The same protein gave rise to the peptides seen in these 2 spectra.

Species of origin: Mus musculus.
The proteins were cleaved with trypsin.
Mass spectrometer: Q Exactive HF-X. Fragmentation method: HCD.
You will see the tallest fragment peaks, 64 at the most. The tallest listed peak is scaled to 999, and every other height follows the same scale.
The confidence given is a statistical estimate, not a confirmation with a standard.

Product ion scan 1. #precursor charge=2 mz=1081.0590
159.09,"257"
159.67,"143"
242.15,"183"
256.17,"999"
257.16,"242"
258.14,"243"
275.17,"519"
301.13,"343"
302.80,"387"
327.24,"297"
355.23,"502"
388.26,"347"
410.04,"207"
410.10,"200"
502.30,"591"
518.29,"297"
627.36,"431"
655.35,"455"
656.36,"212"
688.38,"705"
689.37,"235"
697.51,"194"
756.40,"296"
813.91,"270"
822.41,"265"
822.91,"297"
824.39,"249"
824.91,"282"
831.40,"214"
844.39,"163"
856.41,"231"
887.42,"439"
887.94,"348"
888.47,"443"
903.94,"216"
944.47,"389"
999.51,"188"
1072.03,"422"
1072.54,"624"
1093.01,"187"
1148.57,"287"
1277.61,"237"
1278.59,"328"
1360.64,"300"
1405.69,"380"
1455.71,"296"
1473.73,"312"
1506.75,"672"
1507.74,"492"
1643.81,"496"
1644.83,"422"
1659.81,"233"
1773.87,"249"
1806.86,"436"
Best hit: AAIVYHTKEMESIWNLQK - 99%
Assigned peaks: 159.09 [immonium W] | 242.15 [internal LQ] | 256.17 [b3] | 258.14 [y2-NH3] | 275.17 [y2] | 301.13 [internal YH] | 327.24 [a4] | 355.23 [b4] | 388.26 [y3] | 502.30 [y4] | 518.29 [b5] | 627.36 [a6] | 655.35 [b6] | 688.38 [y5] | 756.40 [b7] | 813.91 [y13-NH3^2+] | 822.41 [y13^2+] | 887.42 [b15^2+] | 903.94 [y14^2+] | 944.47 [y15-H2O^2+] | 999.51 [y8-H2O] | 1072.54 [precursor-NH3^2+] | 1148.57 [y9] | 1277.61 [y10] | 1360.64 [b12] | 1405.69 [y11] | 1455.71 [b13-H2O] | 1473.73 [b13] | 1506.75 [y12] | 1643.81 [y13] | 1659.81 [b14] | 1773.87 [b15] | 1806.86 [y14]

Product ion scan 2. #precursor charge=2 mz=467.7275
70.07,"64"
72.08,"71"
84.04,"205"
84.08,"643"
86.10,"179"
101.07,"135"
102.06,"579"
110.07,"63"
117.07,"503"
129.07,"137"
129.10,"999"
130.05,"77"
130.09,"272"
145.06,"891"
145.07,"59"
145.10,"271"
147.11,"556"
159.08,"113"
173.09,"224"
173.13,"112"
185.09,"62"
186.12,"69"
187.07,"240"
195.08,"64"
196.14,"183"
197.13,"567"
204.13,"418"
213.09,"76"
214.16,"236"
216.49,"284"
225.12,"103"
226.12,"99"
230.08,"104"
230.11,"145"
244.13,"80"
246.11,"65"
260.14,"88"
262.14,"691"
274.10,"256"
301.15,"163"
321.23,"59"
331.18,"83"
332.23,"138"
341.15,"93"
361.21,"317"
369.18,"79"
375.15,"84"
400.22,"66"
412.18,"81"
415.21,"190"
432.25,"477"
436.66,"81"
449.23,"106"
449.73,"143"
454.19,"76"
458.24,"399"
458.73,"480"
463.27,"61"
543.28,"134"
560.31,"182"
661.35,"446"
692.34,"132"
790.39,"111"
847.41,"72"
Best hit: SGETQAVDK - 99%
Assigned peaks: 72.08 [immonium V] | 84.04 [immonium E-H2O] | 84.08 [immonium K-NH3] | 101.07 [immonium Q] | 102.06 [immonium E] | 117.07 [a2] | 129.10 [y1-H2O] | 130.09 [y1-NH3] | 145.06 [b2] | 147.11 [y1] | 244.13 [y2-H2O] | 246.11 [a3] | 262.14 [y2] | 274.10 [b3] | 301.15 [internal TQA] | 331.18 [y6^2+] | 361.21 [y3] | 375.15 [b4] | 400.22 [internal TQAV] | 415.21 [y8-H2O^2+] | 432.25 [y4] | 543.28 [y5-NH3] | 560.31 [y5] | 661.35 [y6] | 790.39 [y7] | 847.41 [y8]

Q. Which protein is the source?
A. FMR1-interacting protein NUFIP2 (Nufip2, Q5F2E7).

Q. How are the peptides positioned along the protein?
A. SGETQAVDK (173-181), AAIVYHTKEMESIWNLQK (657-674).

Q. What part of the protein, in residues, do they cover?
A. They cover 4% of the protein, 27 of its 692 residues.